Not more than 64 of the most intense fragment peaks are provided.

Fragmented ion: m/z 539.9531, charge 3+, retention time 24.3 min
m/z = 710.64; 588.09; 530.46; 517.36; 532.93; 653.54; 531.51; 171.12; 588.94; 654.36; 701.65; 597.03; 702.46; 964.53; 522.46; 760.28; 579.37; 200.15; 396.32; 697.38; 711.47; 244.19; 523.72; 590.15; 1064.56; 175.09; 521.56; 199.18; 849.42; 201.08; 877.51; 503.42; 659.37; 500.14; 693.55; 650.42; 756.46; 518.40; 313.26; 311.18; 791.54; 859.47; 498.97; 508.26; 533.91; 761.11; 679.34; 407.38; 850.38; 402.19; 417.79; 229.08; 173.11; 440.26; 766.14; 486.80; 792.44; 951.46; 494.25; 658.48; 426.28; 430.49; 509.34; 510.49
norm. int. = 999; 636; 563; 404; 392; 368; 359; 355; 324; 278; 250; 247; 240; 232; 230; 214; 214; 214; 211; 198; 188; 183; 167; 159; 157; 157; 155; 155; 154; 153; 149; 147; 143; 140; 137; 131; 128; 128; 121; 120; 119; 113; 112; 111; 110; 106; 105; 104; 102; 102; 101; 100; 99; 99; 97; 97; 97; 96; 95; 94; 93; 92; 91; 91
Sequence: VVNIQGTDHHGTIAR, 99%
Modified residues: none; Chemical formula: C68H112N24O22; Calculated monoisotopic mass: 1616.8383 Da; Mass error: -0.5 ppm; Intensity explained: 35%; Bonds covered: 9 of 14; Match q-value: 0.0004
Fragment assignments: 175.09 y1, 517.36 y5, 791.54 y7, 396.32 y7 2+, 1064.56 y10, 532.93 y10 2+, 597.03 y11 2+, 653.54 y12 2+, 710.64 y13 2+, 760.28 y14 2+, 199.18 b2, 313.26 b3, 426.28 b4, 964.53 b9, 171.12 a2, 518.40 y5 M+1

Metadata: Experimental condition: organism: enrichment culture (Acetobacterium wieringae and Comamonas sp.); material: cells; medium: H2/bicarbonate minimal medium; treatment: no isoprene; time: 10 days. The proteins had been digested by trypsin. Instrument: Orbitrap Fusion Lumos; fragmentation: HCD. Fragment masses are of low resolution, good to about 0.5 m/z.